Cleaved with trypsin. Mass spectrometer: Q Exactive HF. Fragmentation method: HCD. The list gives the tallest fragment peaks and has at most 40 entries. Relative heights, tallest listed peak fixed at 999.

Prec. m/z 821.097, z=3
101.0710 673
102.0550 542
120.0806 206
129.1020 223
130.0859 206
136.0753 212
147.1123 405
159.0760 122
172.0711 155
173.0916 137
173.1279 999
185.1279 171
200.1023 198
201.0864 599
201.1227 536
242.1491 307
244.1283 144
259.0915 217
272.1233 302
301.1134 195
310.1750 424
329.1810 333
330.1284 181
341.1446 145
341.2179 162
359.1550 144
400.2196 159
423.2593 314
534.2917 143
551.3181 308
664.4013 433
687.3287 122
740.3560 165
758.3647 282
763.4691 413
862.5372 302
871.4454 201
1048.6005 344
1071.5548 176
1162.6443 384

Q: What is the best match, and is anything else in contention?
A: SLQASAEALAEEVNGEVVLQLYK
Confidence: 99%

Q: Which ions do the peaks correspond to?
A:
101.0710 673 immonium Q
102.0550 542 immonium E
120.0806 206 ?
129.1020 223 y1-H2O
130.0859 206 y1-NH3
136.0753 212 immonium Y
147.1123 405 y1
159.0760 122 int. AS
172.0711 155 int. NG
173.0916 137 int. AE-CO
173.1279 999 a2
185.1279 171 int. AL
200.1023 198 int. QA
201.0864 599 int. AE
201.1227 536 b2
242.1491 307 int. LQ
244.1283 144 ?
259.0915 217 int. EE
272.1233 302 int. AEA
301.1134 195 int. NGE
310.1750 424 y2
329.1810 333 b3
330.1284 181 int. AEE
341.1446 145 ?
341.2179 162 int. VLQ
359.1550 144 int. ASAE
400.2196 159 b4
423.2593 314 y3
534.2917 143 y4-NH3
551.3181 308 y4
664.4013 433 y5
687.3287 122 b7
740.3560 165 b8-H2O
758.3647 282 b8
763.4691 413 y6
862.5372 302 y7
871.4454 201 b9
1048.6005 344 y9
1071.5548 176 ?
1162.6443 384 y10